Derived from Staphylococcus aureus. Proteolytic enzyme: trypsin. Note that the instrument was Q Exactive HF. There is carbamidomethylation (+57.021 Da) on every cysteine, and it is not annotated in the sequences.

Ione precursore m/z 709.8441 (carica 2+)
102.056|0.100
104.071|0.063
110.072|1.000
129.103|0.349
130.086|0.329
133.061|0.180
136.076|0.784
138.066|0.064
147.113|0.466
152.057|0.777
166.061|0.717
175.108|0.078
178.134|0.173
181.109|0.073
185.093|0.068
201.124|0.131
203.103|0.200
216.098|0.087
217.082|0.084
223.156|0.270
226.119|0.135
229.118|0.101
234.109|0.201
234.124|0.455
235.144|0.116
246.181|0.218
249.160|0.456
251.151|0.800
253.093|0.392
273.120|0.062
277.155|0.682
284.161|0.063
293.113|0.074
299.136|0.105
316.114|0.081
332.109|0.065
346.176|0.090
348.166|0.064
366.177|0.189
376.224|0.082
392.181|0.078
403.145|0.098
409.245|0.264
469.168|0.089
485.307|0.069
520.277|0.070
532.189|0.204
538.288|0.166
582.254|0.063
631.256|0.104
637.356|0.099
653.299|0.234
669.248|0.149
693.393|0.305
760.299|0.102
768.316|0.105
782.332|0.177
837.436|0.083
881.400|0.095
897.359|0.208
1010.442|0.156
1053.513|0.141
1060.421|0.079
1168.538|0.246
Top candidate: IHDTDAEVEYVK [99%]
Mods: none; Chemical formula: C62H95N15O23; Calculated mass: 1417.6725 Da; Precursor mass error: +0.8 ppm; Intensity explained: 53%; Bonds covered: 8 of 11; Source protein: Formate--tetrahydrofolate ligase (fhs, Q99TD2); Residues: 382-393; Species: Staphylococcus aureus; Precursor neutral mass: 1417.674 Da; Residues the ladder does not order: I1-H2, T4-D5, A6-E7
Explained peaks: {"imm(E)": 102.056, "imm(H)": 110.072, "y1-H2O": 129.103, "y1-NH3": 130.086, "imm(Y)": 136.076, "y1": 147.113, "int. EV-CO": 201.124, "int. DT": 217.082, "a2": 223.156, "int. EV": 229.118, "y2": 246.181, "b2": 251.151, "int. HD": 253.093, "int. EY": 293.113, "int. DAE": 316.114, "int. DTD": 332.109, "b3-H2O": 348.166, "b3": 366.177, "int. VEY": 392.181, "int. DTDA": 403.145, "y3": 409.245, "int. HDTD": 469.168, "y4-H2O": 520.277, "y4": 538.288, "b5": 582.254, "y5": 637.356, "b7": 782.332, "y7": 837.436, "b8": 881.400, "b9": 1010.442, "y9": 1053.513, "y10": 1168.538}